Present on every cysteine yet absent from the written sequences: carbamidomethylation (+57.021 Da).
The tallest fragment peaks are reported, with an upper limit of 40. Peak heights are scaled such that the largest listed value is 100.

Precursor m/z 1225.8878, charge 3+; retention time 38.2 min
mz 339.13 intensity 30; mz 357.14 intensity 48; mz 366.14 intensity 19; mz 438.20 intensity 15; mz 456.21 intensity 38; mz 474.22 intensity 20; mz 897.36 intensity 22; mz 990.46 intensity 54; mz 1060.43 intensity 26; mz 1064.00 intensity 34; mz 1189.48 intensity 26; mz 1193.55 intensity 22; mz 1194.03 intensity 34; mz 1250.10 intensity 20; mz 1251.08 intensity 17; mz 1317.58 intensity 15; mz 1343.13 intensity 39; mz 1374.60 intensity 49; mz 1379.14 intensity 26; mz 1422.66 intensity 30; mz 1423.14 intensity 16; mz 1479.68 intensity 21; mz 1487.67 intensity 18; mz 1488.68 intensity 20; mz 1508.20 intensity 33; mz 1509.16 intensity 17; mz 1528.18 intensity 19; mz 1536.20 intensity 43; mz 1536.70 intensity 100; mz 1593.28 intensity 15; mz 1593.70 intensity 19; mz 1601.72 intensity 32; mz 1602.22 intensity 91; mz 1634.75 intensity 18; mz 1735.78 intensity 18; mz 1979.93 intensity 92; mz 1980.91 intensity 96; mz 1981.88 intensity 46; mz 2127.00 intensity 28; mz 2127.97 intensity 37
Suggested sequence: ADSTVMGGNSAGELCVFPFTFLGKEYSTCTSEGR
Confidence: 90%
Runners-up: none close
Modifications: only the fixed ones
Formula: C157H239N41O55S3
Monoisotopic mass: 3674.6327 Da
Precursor error: +2.4 ppm
Share of listed intensity explained: 64%
Protein: Matrix metalloproteinase-9 (MMP9, P14780)
Location: 333-366
Residues the ladder does not order: A1-V5, G7-A11, G12-E13, C15-V16, P18-F19, S27-R34
Fragment annotation: y8 = 897.36; y9 = 1060.43; y10 = 1189.48; y11 = 1317.58; y12 = 1374.60; y13 = 1487.67; y14 = 1634.75; y15 = 1735.78; y17 = 1979.93; y17++ = 990.46; y18 = 2127.00; y18++ = 1064.00; y20++ = 1193.55; y21++ = 1250.10; y23++ = 1343.13; y28++ = 1536.20; y29++ = 1601.72; b5 = 474.22; b4-H2O = 357.14; b5-H2O = 456.21; y13 13C = 1488.68; y28++ 13C = 1536.70; y29++ 13C = 1602.22

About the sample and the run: Taxon: Homo sapiens. The sample: material: extracellular vesicles from monocyte-derived macrophages. The protein sample was treated with trypsin for digestion. Fragmented using HCD.